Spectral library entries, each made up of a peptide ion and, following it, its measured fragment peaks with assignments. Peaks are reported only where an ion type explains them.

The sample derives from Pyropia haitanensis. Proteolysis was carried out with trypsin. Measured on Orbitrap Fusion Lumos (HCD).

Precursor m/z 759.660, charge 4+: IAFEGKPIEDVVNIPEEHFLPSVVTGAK
157.133; 37 = a2
185.128; 36 = b2
186.125; 32 = int GK
200.141; 9 = y2-H2O
214.119; 12 = int VN
227.104; 7 = int PE
249.122; 8 = int FE-CO
275.173; 11 = y3
277.118; 11 = int FE
376.222; 19 = y4
455.216; 15 = int PIED
462.236; 10 = int FEGK
550.795; 9 = b10(2+)
554.283; 13 = int PIEDV
578.333; 15 = y11(2+)
746.892; 9 = y14-H2O(2+)
755.905; 100 = y14(2+)
812.436; 11 = y15(2+)
860.444; 12 = y16-H2O(2+)
869.464; 24 = y16(2+)
871.524; 28 = y9
919.002; 18 = y17(2+)
1018.592; 35 = y10
1100.570; 33 = b10
1155.646; 21 = y11
1195.631; 21 = y22(2+)
1199.642; 17 = b11
1284.694; 8 = y12
1413.731; 13 = y13
1510.798; 68 = y14
Assignment confidence: 99%

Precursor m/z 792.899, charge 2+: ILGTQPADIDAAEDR
175.119; 8 = y1
199.182; 17 = a2
227.175; 11 = b2
290.145; 8 = y2
561.264; 14 = y5
676.294; 8 = y6
789.376; 10 = y7
975.438; 6 = y9
1072.493; 100 = y10
1358.618; 17 = y13
Assignment confidence: 99%

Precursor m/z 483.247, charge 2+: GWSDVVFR
158.092; 2 = y1-NH3
159.092; 5 = Imm-W
175.119; 12 = y1
216.113; 40 = a2
226.097; 1 = b2-H2O
244.109; 28 = b2
247.143; 1 = int VF
302.137; 5 = int SDV
305.161; 8 = y2-NH3
322.187; 8 = y2
331.141; 1 = b3
352.689; 3 = y6-H2O(2+)
401.206; 3 = int SDVV
404.229; 2 = y3-NH3
421.257; 15 = y3
520.326; 33 = y4
618.332; 1 = y5-NH3
635.353; 20 = y5
722.384; 100 = y6
Assignment confidence: 99%